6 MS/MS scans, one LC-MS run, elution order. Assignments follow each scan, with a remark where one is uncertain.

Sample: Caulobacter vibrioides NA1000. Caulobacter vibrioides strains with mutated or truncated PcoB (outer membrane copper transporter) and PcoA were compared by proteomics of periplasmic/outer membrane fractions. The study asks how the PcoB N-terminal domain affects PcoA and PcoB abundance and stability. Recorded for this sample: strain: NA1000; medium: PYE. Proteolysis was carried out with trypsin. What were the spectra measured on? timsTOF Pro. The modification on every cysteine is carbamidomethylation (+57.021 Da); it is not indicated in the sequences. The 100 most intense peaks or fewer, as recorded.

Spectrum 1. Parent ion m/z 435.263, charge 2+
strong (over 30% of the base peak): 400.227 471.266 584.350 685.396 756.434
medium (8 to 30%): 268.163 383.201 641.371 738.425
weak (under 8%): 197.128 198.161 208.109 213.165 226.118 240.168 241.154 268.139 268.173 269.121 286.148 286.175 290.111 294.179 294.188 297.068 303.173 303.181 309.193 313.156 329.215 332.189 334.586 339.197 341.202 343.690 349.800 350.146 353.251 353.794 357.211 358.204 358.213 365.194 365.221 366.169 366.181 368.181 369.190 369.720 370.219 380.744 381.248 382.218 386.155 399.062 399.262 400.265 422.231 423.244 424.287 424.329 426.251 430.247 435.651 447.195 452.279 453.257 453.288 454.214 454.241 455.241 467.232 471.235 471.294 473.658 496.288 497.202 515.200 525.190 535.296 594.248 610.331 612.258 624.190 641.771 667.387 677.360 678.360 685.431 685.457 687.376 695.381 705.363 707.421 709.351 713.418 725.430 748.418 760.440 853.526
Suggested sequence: IATLAPQR [very strong]
Annotated peaks: 226.12 -> PQ internal; 268.16 -> b3-H2O; 286.15 -> y2-NH3; 286.18 -> b3; 303.17 -> y2; 357.21 -> ATLA internal; 358.21 -> ATLA internal+i; 369.72 -> y7-H2O(2+); 370.22 -> y7-H2O(2+)+i; 381.25 -> b4-H2O; 382.22 -> y3-H2O; 383.20 -> y3-NH3; 399.26 -> b4; 400.23 -> y3; 453.26 -> y4-H2O; 454.24 -> y4-NH3; 471.27 -> y4; 584.35 -> y5; 667.39 -> y6-H2O; 685.40 -> y6; 738.43 -> y7-H2O; 756.43 -> y7

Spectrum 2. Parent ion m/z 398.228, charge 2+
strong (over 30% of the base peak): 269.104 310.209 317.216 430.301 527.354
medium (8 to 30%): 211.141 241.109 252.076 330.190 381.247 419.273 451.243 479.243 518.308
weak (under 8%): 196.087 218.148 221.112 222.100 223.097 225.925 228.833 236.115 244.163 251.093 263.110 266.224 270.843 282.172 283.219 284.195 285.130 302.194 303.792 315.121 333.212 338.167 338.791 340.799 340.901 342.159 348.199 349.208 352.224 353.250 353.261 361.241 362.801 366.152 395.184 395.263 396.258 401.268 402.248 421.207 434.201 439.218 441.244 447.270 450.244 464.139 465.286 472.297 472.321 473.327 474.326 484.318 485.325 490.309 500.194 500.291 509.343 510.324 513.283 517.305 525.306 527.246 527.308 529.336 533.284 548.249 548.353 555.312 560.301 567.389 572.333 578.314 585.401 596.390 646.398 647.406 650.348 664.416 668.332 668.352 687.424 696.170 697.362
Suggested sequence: MHPLVAK [strong]
Annotated peaks: 218.15 -> y2; 241.11 -> a2; 251.09 -> b2-H2O; 269.10 -> b2; 284.20 -> LVA internal; 317.22 -> y3; 338.17 -> a3; 348.20 -> HPL internal; 366.15 -> b3; 381.25 -> PLVA internal; 430.30 -> y4; 447.27 -> HPLV internal; 479.24 -> b4; 510.32 -> y5-NH3; 527.35 -> y5; 560.30 -> b5-H2O; 578.31 -> b5; 664.42 -> y6

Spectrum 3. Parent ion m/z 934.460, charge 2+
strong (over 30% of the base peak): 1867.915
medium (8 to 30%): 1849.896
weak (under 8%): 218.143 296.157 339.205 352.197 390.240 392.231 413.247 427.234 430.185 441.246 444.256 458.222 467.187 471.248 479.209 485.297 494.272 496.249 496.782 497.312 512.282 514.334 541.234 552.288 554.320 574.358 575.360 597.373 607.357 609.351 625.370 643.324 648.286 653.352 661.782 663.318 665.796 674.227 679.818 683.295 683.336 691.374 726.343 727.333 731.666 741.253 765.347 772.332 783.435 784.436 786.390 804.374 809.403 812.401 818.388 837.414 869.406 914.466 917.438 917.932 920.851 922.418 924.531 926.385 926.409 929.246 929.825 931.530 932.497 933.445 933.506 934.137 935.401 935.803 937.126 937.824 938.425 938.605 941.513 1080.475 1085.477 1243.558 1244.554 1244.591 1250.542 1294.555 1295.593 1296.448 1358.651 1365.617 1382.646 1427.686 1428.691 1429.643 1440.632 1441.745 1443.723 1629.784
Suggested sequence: QIAGAALGTDGSVDAITAAK plus a potassium ion in place of a proton (+37.956 Da), site not determined [weak]
Annotated peaks: 296.16 -> b3-NH3; 352.20 -> b4-H2O; 390.24 -> y4; 441.25 -> b5; 494.27 -> b6-H2O; 512.28 -> b6; 574.36 -> y6; 575.36 -> y6+i; 597.37 -> a7; 607.36 -> b7-H2O; 625.37 -> b7; 783.44 -> b9; 784.44 -> b9+i; 932.50 -> y10; 1080.48 -> b12; 1085.48 -> y11; 1243.56 -> y13; 1294.56 -> b14; 1365.62 -> b15; 1427.69 -> y15; 1428.69 -> y15+i; 1867.92 -> precursor

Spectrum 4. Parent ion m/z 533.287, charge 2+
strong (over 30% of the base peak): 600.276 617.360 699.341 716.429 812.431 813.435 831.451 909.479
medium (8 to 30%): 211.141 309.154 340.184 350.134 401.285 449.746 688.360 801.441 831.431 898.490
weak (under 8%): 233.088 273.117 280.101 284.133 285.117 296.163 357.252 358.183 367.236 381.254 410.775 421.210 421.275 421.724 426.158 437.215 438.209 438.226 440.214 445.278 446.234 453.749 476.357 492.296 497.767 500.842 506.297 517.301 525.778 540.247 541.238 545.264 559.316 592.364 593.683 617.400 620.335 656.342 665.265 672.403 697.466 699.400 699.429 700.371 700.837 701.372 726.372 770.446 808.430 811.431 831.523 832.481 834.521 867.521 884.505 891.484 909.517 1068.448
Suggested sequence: GVPLVYFDR [very strong]
Annotated peaks: 273.12 -> y2-NH3; 367.24 -> b4; 437.22 -> y3; 446.23 -> y7-H2O(2+); 600.28 -> y4; 699.34 -> y5; 812.43 -> y6; 813.44 -> y6+i; 891.48 -> y7-H2O; 909.48 -> y7

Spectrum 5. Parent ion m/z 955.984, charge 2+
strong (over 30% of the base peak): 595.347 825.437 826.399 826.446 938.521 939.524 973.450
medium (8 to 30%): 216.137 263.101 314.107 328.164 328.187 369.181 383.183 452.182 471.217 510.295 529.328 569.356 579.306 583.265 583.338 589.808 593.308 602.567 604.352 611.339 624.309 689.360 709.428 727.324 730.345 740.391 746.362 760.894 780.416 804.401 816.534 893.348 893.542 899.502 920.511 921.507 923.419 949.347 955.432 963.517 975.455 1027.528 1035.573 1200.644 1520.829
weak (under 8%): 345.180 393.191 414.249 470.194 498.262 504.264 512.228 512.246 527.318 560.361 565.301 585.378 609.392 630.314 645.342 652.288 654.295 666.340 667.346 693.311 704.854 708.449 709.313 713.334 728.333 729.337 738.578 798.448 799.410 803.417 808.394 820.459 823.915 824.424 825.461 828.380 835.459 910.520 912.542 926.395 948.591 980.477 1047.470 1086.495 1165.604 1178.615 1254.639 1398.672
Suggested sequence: TELPGLDVIPADADLSGVE [strong]
Annotated peaks: 328.19 -> LDV internal; 498.26 -> b5; 504.26 -> y5; 595.35 -> PGLDVI internal; 611.34 -> b6; 825.44 -> b8; 826.45 -> b8+i; 910.52 -> a9; 920.51 -> b9-H2O; 938.52 -> b9; 973.45 -> y10; 1035.57 -> b10

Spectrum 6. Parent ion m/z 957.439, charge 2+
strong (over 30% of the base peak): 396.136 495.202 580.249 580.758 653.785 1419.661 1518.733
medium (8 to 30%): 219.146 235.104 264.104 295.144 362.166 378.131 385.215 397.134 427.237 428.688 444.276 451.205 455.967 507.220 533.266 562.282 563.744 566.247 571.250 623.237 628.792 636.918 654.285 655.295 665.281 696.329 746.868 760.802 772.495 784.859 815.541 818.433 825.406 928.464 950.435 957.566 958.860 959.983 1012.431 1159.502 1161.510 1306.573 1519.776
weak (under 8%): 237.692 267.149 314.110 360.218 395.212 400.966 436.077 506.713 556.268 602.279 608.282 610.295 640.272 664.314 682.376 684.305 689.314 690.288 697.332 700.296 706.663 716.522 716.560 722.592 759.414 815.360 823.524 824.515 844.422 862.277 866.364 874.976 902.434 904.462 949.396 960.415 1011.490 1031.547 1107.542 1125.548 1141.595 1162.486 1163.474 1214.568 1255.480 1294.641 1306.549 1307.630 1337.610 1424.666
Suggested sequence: TPNPDSANSQFFIVFDD [weak]
Annotated peaks: 295.14 -> b3-H2O; 378.13 -> y3-H2O; 396.14 -> y3; 495.20 -> y4; 507.22 -> b5-H2O; 608.28 -> y5; 665.28 -> b7-H2O; 866.36 -> b9-H2O; 902.43 -> y7; 1012.43 -> b10; 1159.50 -> b11; 1306.57 -> b12; 1419.66 -> b13; 1518.73 -> b14